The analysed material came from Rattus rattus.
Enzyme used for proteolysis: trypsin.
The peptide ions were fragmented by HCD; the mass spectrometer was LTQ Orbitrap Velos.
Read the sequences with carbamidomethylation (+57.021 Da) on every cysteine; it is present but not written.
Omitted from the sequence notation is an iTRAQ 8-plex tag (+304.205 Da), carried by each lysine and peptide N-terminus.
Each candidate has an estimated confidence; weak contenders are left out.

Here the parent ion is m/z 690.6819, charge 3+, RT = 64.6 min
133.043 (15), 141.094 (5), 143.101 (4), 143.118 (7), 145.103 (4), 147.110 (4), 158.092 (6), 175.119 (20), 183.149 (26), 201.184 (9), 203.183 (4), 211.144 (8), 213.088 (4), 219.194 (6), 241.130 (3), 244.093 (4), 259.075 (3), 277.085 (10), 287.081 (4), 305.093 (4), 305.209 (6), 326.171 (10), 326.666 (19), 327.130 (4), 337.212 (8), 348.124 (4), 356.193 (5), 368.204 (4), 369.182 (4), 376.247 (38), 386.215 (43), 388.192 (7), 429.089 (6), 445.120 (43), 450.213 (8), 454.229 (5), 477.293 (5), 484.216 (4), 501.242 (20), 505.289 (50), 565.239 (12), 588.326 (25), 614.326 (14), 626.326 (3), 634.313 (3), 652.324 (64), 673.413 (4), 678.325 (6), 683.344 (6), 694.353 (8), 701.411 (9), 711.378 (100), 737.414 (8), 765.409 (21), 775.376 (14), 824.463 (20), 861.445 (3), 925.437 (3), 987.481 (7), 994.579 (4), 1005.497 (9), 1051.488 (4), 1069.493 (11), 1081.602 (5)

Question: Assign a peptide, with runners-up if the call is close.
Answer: AEM[+15.9949]ICSGILPIDQM[+15.9949]R
Confidence: almost certain

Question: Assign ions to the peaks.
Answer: 133.04 [immonium C(cam)]; 158.09 [y1-NH3+]; 175.12 [y1+]; 287.08 [internal-CSG-H2O]; 305.09 [internal-CSG]; 305.21 [whole tag]; 326.17 [internal-PID]; 356.19 [y6-CH4SO++]; 376.25 [b1+]; 386.22 [y3-CH4SO+]; 388.19 [y6++]; 450.21 [y3+]; 454.23 [internal-PIDQ]; 477.29 [a2+]; 501.24 [y4-CH4SO+]; 505.29 [b2+]; 565.24 [y4+]; 588.33 [b3-CH4SO+]; 614.33 [y5-CH4SO+]; 634.31 [b3-H2O+]; 652.32 [b3+]; 678.33 [y5+]; 701.41 [b4-CH4SO+]; 711.38 [y6-CH4SO+]; 737.41 [a4+]; 765.41 [b4+]; 775.38 [y6+]; 824.46 [y7-CH4SO+]; 861.45 [b5-CH4SO+]; 925.44 [b5+]; 994.58 [y9-CH4SO+]; 1005.50 [b7-CH4SO+]; 1051.49 [b7-H2O+]; 1069.49 [b7+]; 1081.60 [y10-CH4SO+]